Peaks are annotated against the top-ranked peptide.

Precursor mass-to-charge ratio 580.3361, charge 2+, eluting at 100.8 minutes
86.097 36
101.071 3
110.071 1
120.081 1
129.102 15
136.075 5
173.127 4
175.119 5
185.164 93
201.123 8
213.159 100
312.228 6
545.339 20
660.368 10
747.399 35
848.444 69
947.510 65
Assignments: 175.119 -> y1 +R; 545.339 -> y5; 660.368 -> y6 +D; 747.399 -> y7 +S; 848.444 -> y8 +T; 947.510 -> y9 +V; 213.159 -> b2 +VL; 312.228 -> b3 +V; 185.164 -> a2; 173.127 -> int VT-CO; 201.123 -> int VT; 86.097 -> immonium L/I
Matches:
1. VLVTSDASVIR [very strong]
Calculated mass: 1158.6608 Da
Share of listed intensity explained: 95%
Cleavages seen: 6 of 10
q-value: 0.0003
Protein match: Imidazole glycerol phosphate synthase subunit HisH (hisH, Q88R44)
Location: 29-39
Organism: Pseudomonas putida
Neutral mass: 1158.658 Da

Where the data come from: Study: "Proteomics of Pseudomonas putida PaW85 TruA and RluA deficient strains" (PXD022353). The sample was taken from Pseudomonas putida KT2440. The sample: strain: PaW85 (KT2440 isogenic); material: whole cells; genotype: rluA deletion; medium: M9 glucose + casamino acids; time: mid-log phase. Protease used: trypsin. The instrument in this experiment was LTQ Orbitrap XL.